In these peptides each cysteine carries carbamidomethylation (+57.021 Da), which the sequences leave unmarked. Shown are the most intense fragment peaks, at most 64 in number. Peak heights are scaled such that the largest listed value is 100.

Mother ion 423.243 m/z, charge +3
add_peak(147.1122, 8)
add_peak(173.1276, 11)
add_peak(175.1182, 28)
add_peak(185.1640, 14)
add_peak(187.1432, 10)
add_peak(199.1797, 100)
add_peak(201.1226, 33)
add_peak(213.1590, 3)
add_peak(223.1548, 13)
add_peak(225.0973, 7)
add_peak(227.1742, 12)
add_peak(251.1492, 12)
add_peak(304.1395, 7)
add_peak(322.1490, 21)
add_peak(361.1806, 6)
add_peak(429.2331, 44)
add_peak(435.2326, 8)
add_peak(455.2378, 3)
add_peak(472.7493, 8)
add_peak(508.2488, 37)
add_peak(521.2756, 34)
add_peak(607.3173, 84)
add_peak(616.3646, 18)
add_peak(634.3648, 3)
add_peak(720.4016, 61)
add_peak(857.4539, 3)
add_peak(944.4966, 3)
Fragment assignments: 175.1182: y1 +R; 361.1806: y3 +GE; 508.2488: y4 +F; 607.3173: y5 +V; 720.4016: y6 +I; 857.4539: y7 +H; 429.2331: y7++; 944.4966: y8 +S; 472.7493: y8++; 521.2756: y9++ +P; 227.1742: b2 +LI; 199.1797: a2; 185.1640: int IV-CO; 213.1590: int IV; 223.1548: int HI-CO; 225.0973: int SH; 251.1492: int HI; 304.1395: int PSH-H2O; 322.1490: int PSH; 435.2326: int IPSH
Ranked matches:
1. LIPSHIVFGER | confident, 99%
PTMs: none
Chemical formula: C59H94N16O15
Theoretical neutral mass: 1266.7085 Da
Bonds covered: 8 of 10
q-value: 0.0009
Observed mass: 1266.707 Da
Order not shown by the fragments: G9-E10

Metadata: Digestion of the proteins employed trypsin. Spectra from Q Exactive HF.